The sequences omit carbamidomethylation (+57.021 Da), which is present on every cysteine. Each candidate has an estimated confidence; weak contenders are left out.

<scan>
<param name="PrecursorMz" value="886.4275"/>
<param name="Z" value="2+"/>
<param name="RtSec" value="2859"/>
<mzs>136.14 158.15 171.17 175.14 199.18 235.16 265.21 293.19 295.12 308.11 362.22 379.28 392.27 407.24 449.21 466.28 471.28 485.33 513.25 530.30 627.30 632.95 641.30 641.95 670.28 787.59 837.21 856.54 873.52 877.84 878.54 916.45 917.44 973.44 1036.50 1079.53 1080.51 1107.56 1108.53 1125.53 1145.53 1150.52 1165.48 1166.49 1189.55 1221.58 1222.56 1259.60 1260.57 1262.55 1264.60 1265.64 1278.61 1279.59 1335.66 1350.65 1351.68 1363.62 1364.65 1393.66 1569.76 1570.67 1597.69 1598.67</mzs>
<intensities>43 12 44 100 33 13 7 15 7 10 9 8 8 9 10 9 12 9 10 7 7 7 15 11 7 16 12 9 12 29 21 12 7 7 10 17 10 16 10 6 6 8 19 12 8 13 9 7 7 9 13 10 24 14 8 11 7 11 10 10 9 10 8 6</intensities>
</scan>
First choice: VVYENAYGQFIGPHR and a sodium ion in place of a proton (+21.982 Da), position not fixed by the fragments
P(correct): 0.90
Other candidates: none found
Protein's organism: Homo sapiens
Matched peaks: 136.14 -> imm. Y, 158.15 -> y1-NH3, 171.17 -> a2, 175.14 -> y1, 199.18 -> b2, 295.12 -> y2-NH3, 362.22 -> b3, 392.27 -> y3-NH3, 449.21 -> y4-NH3, 466.28 -> y4, 485.33 -> a4, 513.25 -> b4, 627.30 -> b5, 670.28 -> a6, 787.59 -> y13(2+), 837.21 -> y14(2+), 1145.53 -> y10, 1259.60 -> y11, 1260.57 -> y11+i, 1278.61 -> a11, 1335.66 -> a12, 1363.62 -> b12, 1364.65 -> b12+i, 1393.66 -> y12-NH3, 1569.76 -> a14, 1597.69 -> b14, 1598.67 -> b14+i

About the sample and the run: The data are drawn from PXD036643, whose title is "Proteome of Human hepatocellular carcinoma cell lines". Sample: Homo sapiens. Experimental condition: run type: fraction series; strain: HCCLM3; material: cultured cells; health: hepatocellular carcinoma; medium: DMEM with 10% fetal bovine serum; extract: whole-cell lysate tryptic peptides, high-pH reversed-phase fractionated; fraction: 5. Proteins were digested with trypsin. Measured on Q Exactive HF (HCD). Fragments were measured at unit resolution, so match them within 0.5 m/z.